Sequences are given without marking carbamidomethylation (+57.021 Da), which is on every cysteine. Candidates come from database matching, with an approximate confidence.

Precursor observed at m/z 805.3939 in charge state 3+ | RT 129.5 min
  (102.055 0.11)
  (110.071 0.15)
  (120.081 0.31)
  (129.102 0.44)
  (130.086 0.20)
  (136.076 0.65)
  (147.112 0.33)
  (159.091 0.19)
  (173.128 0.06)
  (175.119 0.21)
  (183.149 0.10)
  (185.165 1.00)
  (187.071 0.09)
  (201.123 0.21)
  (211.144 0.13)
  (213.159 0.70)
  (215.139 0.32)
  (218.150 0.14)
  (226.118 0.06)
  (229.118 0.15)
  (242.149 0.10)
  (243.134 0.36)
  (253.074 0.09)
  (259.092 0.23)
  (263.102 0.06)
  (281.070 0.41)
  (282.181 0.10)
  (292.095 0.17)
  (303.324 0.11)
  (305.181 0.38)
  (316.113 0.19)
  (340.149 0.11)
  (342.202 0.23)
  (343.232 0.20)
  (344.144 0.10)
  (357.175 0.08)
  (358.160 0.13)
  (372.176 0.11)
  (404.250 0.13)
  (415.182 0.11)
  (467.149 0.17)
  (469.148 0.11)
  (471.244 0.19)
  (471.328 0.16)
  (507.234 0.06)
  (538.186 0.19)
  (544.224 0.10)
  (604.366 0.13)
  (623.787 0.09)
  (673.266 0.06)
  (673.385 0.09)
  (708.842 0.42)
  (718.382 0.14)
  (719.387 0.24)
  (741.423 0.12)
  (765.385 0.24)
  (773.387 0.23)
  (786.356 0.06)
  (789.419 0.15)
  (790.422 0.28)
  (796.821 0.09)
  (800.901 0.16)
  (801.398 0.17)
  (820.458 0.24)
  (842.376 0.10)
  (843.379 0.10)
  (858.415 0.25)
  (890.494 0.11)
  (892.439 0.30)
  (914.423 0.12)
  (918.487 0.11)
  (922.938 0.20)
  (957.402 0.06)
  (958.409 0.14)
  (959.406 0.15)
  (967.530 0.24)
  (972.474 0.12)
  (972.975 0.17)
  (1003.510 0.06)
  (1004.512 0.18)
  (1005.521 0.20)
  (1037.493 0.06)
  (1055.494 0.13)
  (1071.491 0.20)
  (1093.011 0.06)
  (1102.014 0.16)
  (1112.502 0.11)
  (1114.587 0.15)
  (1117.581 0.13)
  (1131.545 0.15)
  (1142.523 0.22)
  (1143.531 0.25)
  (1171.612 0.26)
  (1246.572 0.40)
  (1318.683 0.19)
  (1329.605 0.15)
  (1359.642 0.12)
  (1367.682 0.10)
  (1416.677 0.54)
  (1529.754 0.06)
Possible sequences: {"VLEEVEDAIGLDCTEHSLVSAK": "50%", "VLEEVEDAIGIDCTEHSLVSAK": "50%"}
What each peak is for the first candidate: y1 at 147.11; y2 at 218.15; y3 at 305.18; y4 at 404.25; y6 at 604.37; y7 at 741.42; y10 at 1131.55; y11 at 1246.57; y11^2 at 623.79; y13 at 1416.68; y13^2 at 708.84; y14 at 1529.75; y14^2 at 765.39; y15^2 at 800.90; y16^2 at 858.42; y17^2 at 922.94; y18^2 at 972.47; b2 at 213.16; b3 at 342.20; b4 at 471.24; b19^2 at 1055.49; y1-18 at 129.10; y1-17 at 130.09; y2-17 at 201.12; y17-17^2 at 914.42; a2 at 185.17; internal AIG at 242.15; internal EDA at 316.11; internal EEV-18 at 340.15; internal VED at 344.14; internal DAIG at 357.18; internal EEV at 358.16; internal LEE at 372.18; internal VEDA at 415.18; imm E at 102.06; imm H at 110.07; y15^2 M+1 at 801.40; y18^2 M+1 at 972.98

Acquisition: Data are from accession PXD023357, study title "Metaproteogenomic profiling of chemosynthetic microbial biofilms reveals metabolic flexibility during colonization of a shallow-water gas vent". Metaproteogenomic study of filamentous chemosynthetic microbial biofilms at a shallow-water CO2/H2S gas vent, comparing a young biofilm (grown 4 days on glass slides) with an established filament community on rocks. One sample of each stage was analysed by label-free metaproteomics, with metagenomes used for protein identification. Experimental condition: organism: microbial mat metagenome (Epsilon- and Gammaproteobacteria); material: filamentous microbial biofilm; setting: shallow-water marine gas vent, about 3 m depth; extract: total protein, Laemmli buffer and urea, in-gel trypsin digest; method: label-free nanoLC-MS/MS, C18, Q Exactive HF, data-dependent acquisition. Protease used: trypsin.